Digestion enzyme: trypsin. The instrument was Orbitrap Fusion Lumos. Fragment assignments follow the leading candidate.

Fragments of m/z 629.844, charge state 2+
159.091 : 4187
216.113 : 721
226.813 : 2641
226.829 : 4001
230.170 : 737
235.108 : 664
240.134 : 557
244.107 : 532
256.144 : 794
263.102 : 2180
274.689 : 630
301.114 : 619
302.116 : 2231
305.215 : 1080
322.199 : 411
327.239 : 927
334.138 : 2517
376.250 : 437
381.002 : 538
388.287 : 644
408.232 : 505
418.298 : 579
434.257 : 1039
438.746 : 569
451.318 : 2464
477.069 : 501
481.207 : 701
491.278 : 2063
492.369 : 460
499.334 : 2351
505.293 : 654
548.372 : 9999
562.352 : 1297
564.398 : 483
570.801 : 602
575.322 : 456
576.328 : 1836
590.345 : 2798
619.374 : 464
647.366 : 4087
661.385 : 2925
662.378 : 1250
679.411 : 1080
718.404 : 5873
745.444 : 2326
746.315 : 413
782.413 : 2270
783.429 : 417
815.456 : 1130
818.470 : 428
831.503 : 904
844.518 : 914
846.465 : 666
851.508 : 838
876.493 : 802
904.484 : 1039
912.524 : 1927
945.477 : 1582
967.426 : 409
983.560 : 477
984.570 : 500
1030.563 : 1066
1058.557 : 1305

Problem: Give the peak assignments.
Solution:
235.108	a2
263.102	b2
305.215	intact tag
334.138	b3
451.318	y1
481.207	b4
548.372	y2
662.378	y3-NH3
679.411	y3

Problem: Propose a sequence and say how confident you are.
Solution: DFAFVMPK(tmtpro), probability 99%